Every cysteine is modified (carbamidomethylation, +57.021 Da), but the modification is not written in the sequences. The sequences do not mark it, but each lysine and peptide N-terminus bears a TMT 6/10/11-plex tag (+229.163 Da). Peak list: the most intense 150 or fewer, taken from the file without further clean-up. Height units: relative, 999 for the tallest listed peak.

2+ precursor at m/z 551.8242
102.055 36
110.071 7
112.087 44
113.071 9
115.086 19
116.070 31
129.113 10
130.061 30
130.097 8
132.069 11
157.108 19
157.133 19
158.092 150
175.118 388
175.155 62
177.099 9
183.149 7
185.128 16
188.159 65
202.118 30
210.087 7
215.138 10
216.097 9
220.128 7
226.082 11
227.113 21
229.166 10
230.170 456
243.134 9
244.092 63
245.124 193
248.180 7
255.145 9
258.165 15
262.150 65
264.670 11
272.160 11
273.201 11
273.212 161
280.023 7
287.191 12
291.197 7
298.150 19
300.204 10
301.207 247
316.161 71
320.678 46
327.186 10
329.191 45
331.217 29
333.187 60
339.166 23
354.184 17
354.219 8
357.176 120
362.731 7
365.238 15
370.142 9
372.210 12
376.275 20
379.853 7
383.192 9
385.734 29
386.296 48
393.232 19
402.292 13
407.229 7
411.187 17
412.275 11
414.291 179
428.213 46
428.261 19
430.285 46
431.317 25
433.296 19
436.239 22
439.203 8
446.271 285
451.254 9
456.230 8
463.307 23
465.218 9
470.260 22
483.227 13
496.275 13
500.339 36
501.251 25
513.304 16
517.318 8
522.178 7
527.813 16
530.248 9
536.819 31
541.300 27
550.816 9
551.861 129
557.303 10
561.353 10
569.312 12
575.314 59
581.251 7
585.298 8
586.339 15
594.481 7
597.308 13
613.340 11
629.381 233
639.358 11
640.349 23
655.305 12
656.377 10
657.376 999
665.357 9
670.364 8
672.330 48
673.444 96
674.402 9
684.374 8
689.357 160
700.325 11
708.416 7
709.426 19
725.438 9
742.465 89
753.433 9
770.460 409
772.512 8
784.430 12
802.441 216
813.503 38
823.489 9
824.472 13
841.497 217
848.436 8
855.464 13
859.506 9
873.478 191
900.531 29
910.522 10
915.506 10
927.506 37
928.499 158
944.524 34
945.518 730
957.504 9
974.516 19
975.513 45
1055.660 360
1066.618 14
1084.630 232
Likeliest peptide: ALNELASR
Estimated probability: 99%
Mods: only the fixed ones
Molecular formula: C44[13C]4H84N13[15N]O15
Calculated monoisotopic mass: 1101.6345 Da
Mass error: -0.6 ppm
From protein: Laminin subunit alpha-5 (Lama5, Q61001)
Residues: 2290-2297
Protein's organism: Mus musculus
Residues the ladder does not order: none
Peaks accounted for: 175.12 is y1, 262.15 is y2, 333.19 is y3, 446.27 is y4, 575.31 is y5, 689.36 is y6, 802.44 is y7, 301.21 is b1, 414.29 is b2, 657.38 is b4, 770.46 is b5, 841.50 is b6, 157.11 is y1-H2O, 158.09 is y1-NH3, 245.12 is y2-NH3, 316.16 is y3-NH3, 428.26 is y4-H2O, 557.30 is y5-H2O, 672.33 is y6-NH3, 784.43 is y7-H2O, 640.35 is b4-NH3, 753.43 is b5-NH3, 823.49 is b6-H2O, 824.47 is b6-NH3, 910.52 is b7-H2O, 273.21 is a1, 386.30 is a2, 500.34 is a3, 629.38 is a4, 742.47 is a5, 813.50 is a6, 157.13 is internal-LA-CO, 185.13 is internal-LA, 215.14 is internal-EL-CO, 216.10 is internal-NE-CO, 226.08 is internal-NE-H2O, 243.13 is internal-EL, 244.09 is internal-NE, 272.16 is internal-LAS, 339.17 is internal-LNE-H2O, 357.18 is internal-LNE, 428.21 is internal-NELA, 470.26 is internal-LNEL, 102.06 is imm(E), 112.09 is imm(R-NH3), 129.11 is imm(R), 230.17 is cleaved tag

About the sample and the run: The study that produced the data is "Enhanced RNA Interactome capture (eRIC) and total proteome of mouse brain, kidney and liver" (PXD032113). The sample is from Mus musculus. Sample conditions: strain: C57BL/6J; genotype: wild type. Protein digestion was performed with trypsin. Recorded on Orbitrap Fusion Lumos.